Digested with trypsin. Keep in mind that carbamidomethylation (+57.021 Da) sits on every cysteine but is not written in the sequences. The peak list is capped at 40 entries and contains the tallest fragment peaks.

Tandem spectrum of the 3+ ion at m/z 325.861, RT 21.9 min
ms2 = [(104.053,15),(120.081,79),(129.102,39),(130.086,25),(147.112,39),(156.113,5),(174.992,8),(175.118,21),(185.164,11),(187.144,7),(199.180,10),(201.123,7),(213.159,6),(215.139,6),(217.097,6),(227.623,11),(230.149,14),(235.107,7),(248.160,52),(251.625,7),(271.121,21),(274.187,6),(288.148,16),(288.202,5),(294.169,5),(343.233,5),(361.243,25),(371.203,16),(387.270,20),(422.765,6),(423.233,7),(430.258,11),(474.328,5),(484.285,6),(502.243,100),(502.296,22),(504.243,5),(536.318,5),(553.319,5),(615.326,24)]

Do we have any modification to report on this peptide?
No modifications to list.

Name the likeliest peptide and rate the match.
MRVDLLTK (0.99)

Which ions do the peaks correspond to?
147.11 -> y1 | 248.16 -> y2 | 361.24 -> y3 | 474.33 -> y4 | 422.77 -> y7^2 | 288.15 -> b2 | 502.24 -> b4 | 251.63 -> b4^2 | 615.33 -> b5 | 129.10 -> y1-18 | 130.09 -> y1-17 | 230.15 -> y2-18 | 343.23 -> y3-18 | 271.12 -> b2-17 | 187.14 -> internal LT-28 | 215.14 -> internal LT | 371.20 -> internal RVD | 484.29 -> internal RVDL | 104.05 -> imm M

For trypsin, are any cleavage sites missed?
1: after R2.

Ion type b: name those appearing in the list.
b2, b4 and b5.

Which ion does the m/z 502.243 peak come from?
m/z 502.243 is b4: the first 4 residues (MRVD), charge 1+.